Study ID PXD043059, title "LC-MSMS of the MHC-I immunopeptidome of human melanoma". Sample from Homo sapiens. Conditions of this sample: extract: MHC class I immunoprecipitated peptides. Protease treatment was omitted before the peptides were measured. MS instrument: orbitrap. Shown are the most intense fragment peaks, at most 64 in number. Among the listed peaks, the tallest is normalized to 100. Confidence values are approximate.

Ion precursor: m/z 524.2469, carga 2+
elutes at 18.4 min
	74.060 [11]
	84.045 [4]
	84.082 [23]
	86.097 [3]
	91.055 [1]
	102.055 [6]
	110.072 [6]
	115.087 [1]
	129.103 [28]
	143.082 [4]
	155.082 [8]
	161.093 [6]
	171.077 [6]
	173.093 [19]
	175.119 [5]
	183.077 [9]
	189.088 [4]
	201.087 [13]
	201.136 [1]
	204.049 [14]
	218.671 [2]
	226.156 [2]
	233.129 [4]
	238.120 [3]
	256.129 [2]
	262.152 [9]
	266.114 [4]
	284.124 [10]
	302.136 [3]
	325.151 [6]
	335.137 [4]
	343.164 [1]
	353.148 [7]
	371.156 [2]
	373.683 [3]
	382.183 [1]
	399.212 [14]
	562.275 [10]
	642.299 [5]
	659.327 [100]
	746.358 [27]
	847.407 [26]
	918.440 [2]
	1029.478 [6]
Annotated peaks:
mz,ion
175.119,y1
262.152,y2
399.212,y3
562.275,y4
659.327,y5
746.358,y6
373.683,y6++
847.407,y7
918.440,y8
201.087,b2
302.136,b3
382.183,y3-NH3
642.299,y5-NH3
183.077,b2-H2O
284.124,b3-H2O
371.156,b4-H2O
102.055,a1
173.093,a2
161.093,int. TS-CO
171.077,int. TS-H2O
189.088,int. TS
74.060,imm(T)
84.045,imm(E-H2O)
110.072,imm(H)
Top candidate: EATSPYHSR 99%
Modified residues: none
Error: +1.1 ppm
Matched intensity: 71%
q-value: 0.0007
From protein: Lysine-specific demethylase 7A (KDM7A, Q6ZMT4)
Residues: 500-508
Taxon: Homo sapiens
Observed mass: 1046.479 Da
Residues whose order the peaks leave open: none